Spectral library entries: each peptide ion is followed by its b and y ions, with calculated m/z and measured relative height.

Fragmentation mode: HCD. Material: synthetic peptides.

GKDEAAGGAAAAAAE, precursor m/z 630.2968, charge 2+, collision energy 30
148.060 : 629 y1
186.124 : 90 b2
219.098 : 999 y2
290.135 : 180 y3
301.151 : 40 b3
361.172 : 80 y4
414.696 : 170 b10 2+
430.193 : 60 b4
432.209 : 60 y5
450.215 : 609 b11 2+
485.733 : 599 b12 2+
501.230 : 110 b5
503.246 : 50 y6
521.252 : 200 b13 2+
572.267 : 230 b6
629.289 : 50 b7
686.310 : 60 b8
757.348 : 190 b9
828.385 : 300 b10
899.422 : 460 b11
970.459 : 559 b12
1041.496 : 509 b13
1112.533 : 150 b14

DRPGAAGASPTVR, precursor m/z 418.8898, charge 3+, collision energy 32
175.119 : 160 y1
236.648 : 410 y4 2+
249.127 : 30 b5 2+
272.135 : 90 b2
274.187 : 70 y2
280.164 : 100 y5 2+
284.646 : 80 b6 2+
313.156 : 110 b7 2+
348.675 : 50 b8 2+
375.235 : 300 y3
392.191 : 20 b9 2+
426.210 : 100 b4
472.288 : 999 y4
497.247 : 509 b5
559.320 : 430 y5
568.284 : 160 b6
625.305 : 679 b7
630.357 : 100 y6
687.378 : 200 y7
696.342 : 300 b8
758.416 : 20 y8
783.374 : 40 b9

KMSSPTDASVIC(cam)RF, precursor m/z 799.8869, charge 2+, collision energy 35
166.086 : 26 y1
260.143 : 192 b2
322.187 : 77 y2
347.175 : 167 b3
434.207 : 115 b4
482.218 : 154 y3
531.260 : 26 b5
583.287 : 103 y10 2+
595.302 : 192 y4
626.803 : 26 y11 2+
694.370 : 115 y5
717.347 : 51 b13 2+
747.334 : 64 b7
781.403 : 295 y6
852.440 : 961 y7
905.403 : 26 b9
967.467 : 243 y8
1004.472 : 38 b10
1068.514 : 218 y9
1165.567 : 999 y10
1252.599 : 256 y11
1339.631 : 551 y12
1470.672 : 167 y13

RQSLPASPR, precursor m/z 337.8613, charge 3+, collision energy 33
175.119 : 310 y1
186.603 : 20 b3 2+
264.150 : 180 y5 2+
272.172 : 160 y2
285.167 : 360 b2
359.204 : 270 y3
372.199 : 999 b3
430.241 : 669 y4
485.283 : 300 b4
527.294 : 989 y5

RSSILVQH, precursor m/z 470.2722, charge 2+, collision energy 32
156.077 : 999 y1
244.140 : 20 b2
284.135 : 40 y2
331.172 : 20 b3
383.204 : 30 y3
444.257 : 90 b4
496.288 : 20 y4
557.341 : 380 b5
656.409 : 450 b6
784.468 : 480 b7

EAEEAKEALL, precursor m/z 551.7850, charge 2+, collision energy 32
132.102 : 999 y1
201.087 : 350 b2
245.186 : 290 y2
330.130 : 180 b3
394.177 : 10 b7 2+
429.696 : 20 b8 2+
445.266 : 10 y4
459.172 : 30 b4
573.361 : 220 y5
644.398 : 290 y6
658.304 : 240 b6
773.440 : 230 y7
787.347 : 80 b7
858.384 : 410 b8
902.483 : 180 y8
971.468 : 130 b9
973.520 : 40 y9

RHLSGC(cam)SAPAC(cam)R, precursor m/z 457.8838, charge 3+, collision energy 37
147.587 : 40 b2 2+
175.119 : 160 y1
204.129 : 40 b3 2+
247.645 : 120 b4 2+
252.123 : 180 y4 2+
276.156 : 180 b5 2+
294.167 : 270 b2
335.150 : 60 y2
356.171 : 60 b6 2+
399.687 : 30 b7 2+
406.187 : 200 y3
407.251 : 100 b3
494.283 : 70 b4
503.239 : 999 y4
551.305 : 220 b5
574.277 : 140 y5
661.309 : 200 y6
711.336 : 70 b6
798.368 : 30 b7
878.361 : 40 y8

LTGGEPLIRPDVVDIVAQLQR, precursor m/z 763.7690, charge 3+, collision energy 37
175.119 : 160 y1
215.139 : 200 b2
303.178 : 40 y2
329.182 : 50 b4
416.262 : 50 y3
458.225 : 40 b5
544.320 : 80 y4
555.277 : 10 b6
615.357 : 260 y5
668.361 : 10 b7
714.426 : 190 y6
754.931 : 50 y13 2+
811.473 : 50 y14 2+
827.510 : 270 y7
868.015 : 40 y15 2+
916.541 : 999 y16 2+
937.523 : 20 b18 2+
942.537 : 110 y8
981.063 : 30 y17 2+
1009.573 : 90 y18 2+
1038.084 : 649 y19 2+
1041.605 : 50 y9
1088.608 : 210 y20 2+
1140.674 : 140 y10
1149.626 : 20 b11
1352.753 : 160 y12
1462.790 : 30 b14

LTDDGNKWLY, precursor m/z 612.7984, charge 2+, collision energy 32
182.081 : 999 y1
215.139 : 689 b2
295.165 : 350 y2
330.166 : 50 b3
445.193 : 70 b4
465.719 : 100 b8 2+
481.245 : 40 y3
502.214 : 30 b5
522.261 : 30 b9 2+
556.256 : 30 y9 2+
609.340 : 180 y4
616.257 : 90 b6
723.382 : 50 y5
744.352 : 280 b7
780.404 : 190 y6
895.431 : 260 y7
930.432 : 979 b8
1010.458 : 490 y8
1043.516 : 230 b9
1111.505 : 300 y9

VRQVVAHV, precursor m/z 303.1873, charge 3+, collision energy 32
118.086 : 20 y1
192.621 : 40 b3 2+
255.145 : 999 y2
256.177 : 699 b2
326.182 : 509 y3
384.235 : 699 b3
404.743 : 30 y7 2+
425.251 : 180 y4
483.304 : 250 b4
582.372 : 20 b5
653.409 : 20 b6

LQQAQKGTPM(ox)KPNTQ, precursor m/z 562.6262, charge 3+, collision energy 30
147.076 : 120 y1
242.150 : 769 b2
248.124 : 70 y2
370.208 : 120 b3
416.205 : 470 y7 2+
459.220 : 290 y4
550.282 : 50 b10 2+
569.304 : 50 b5
587.315 : 80 y5
614.329 : 130 b11 2+
623.316 : 130 y11 2+
658.835 : 519 y12 2+
722.864 : 999 y13 2+
786.894 : 120 y14 2+
831.403 : 509 y7
855.468 : 90 b8
989.472 : 110 y9
1117.567 : 70 y10

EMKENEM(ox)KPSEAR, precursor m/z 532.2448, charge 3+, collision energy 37
175.119 : 80 y1
246.156 : 230 y2
280.145 : 140 y5 2+
344.193 : 30 y6 2+
375.199 : 30 y3
417.711 : 20 y7 2+
462.231 : 140 y4
518.228 : 10 b4
539.253 : 30 y9 2+
559.283 : 999 y5
567.252 : 30 b9 2+
603.775 : 40 y10 2+
667.822 : 40 y11 2+
687.378 : 90 y6
761.313 : 10 b6
834.414 : 10 y7

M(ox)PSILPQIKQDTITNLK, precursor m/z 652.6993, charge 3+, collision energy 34
147.113 : 300 y1
245.095 : 300 b2
260.197 : 160 y2
332.127 : 80 b3
374.240 : 140 y3
445.212 : 70 b4
475.287 : 260 y4
530.803 : 140 y9 2+
558.296 : 210 b5
587.346 : 50 y10 2+
588.372 : 70 y5
634.339 : 30 b11 2+
651.375 : 40 y11 2+
655.348 : 20 b6
689.419 : 170 y6
699.901 : 999 y12 2+
756.443 : 230 y13 2+
783.407 : 80 b7
804.446 : 250 y7
812.985 : 70 y14 2+
856.501 : 170 y15 2+
896.491 : 80 b8
905.028 : 100 y16 2+
932.505 : 370 y8
1060.600 : 260 y9
1173.684 : 130 y10
1301.742 : 20 y11
1398.795 : 200 y12

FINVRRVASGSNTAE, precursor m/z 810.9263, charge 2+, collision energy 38
148.060 : 953 y1
219.098 : 883 y2
261.160 : 999 b2
320.145 : 197 y3
375.203 : 906 b3
443.275 : 81 b7 2+
474.271 : 128 b4
478.793 : 186 b8 2+
522.309 : 151 b9 2+
550.820 : 186 b10 2+
574.294 : 116 y11 2+
594.336 : 163 b11 2+
623.829 : 209 y12 2+
630.372 : 430 b5
651.357 : 685 b12 2+
680.850 : 232 y13 2+
701.881 : 709 b13 2+
737.400 : 790 b14 2+
786.473 : 116 b6
991.480 : 395 y10
1100.632 : 81 b10
1187.664 : 128 b11
1301.707 : 128 b12